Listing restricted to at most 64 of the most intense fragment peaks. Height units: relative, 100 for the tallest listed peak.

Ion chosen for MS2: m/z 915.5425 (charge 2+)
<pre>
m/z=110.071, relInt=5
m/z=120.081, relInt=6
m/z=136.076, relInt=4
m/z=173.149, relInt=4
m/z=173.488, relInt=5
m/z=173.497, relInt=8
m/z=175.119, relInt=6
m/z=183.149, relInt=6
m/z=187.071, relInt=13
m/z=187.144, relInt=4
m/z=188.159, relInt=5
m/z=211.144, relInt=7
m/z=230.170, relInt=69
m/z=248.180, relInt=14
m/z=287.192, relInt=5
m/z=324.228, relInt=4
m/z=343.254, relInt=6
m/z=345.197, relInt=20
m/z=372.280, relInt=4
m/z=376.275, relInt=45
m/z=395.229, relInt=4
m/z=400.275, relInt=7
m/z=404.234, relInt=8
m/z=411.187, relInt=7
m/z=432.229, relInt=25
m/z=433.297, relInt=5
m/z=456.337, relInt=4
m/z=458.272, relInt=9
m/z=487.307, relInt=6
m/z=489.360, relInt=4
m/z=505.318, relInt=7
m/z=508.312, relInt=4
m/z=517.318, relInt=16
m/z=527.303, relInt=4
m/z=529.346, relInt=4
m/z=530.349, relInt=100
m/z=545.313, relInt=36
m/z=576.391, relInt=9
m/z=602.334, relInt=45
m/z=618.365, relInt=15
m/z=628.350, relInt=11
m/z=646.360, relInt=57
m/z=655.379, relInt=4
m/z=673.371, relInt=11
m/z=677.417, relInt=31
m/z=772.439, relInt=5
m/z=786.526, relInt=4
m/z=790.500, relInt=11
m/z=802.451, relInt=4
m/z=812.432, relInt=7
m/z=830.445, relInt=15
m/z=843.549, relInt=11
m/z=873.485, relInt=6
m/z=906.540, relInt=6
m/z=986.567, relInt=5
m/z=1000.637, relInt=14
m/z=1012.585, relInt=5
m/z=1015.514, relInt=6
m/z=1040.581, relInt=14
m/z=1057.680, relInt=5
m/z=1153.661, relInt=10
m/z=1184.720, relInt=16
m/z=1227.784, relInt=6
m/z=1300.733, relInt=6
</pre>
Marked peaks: y1 at 376.275, y2 at 433.297, y3 at 530.349, y4 at 677.417, y5 at 790.500, y7 at 1000.637, y9 at 1184.720, b1 at 345.197, b2 at 432.229, b3 at 545.313, b4 at 646.360, b6 at 830.445, b8 at 1040.581, b9 at 1153.661, b10 at 1300.733, b3-H2O at 527.303, b4-H2O at 628.350, b6-H2O at 812.432, a2 at 404.234, a3 at 517.318, a4 at 618.365, a6 at 802.451, a8 at 1012.585, prec-H2O^2 at 906.540, internal PL-CO at 183.149, internal PL at 211.144, internal PLL at 324.228, internal PSPL at 395.229, internal PSPLL at 508.312, internal PSPLLF at 655.379, immonium F at 120.081, whole tag at 230.170
Peptide: [TMT6plex]-DSLTPSPLLFPGK[TMT6plex] (99%)
Elemental formula: C80[13C]8H142N16[15N]2O23; Matched intensity: 70%; Measured neutral mass: 1829.070 Da; Order taken from the database: P5-S6, P7-L8
Likely co-fragmented peptide: [TMT6plex]-GLSDAVTIGPITVK[TMT6plex] (2+), giving b2 at 400.275, b3 at 487.307, y3 at 576.391, b4 at 602.334, b5 at 673.371, b6 at 772.439, y5 at 786.526, y6 at 843.549, b7 at 873.485, b8 at 986.567, y8 at 1057.680, y10 at 1227.784

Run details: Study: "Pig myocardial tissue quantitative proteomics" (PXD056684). Sample from Sus scrofa domesticus. Conditions of this sample: strain: Large White; material: myocardial tissue. Digestion enzyme: trypsin. Mass spectrometer Orbitrap Fusion, fragmentation HCD.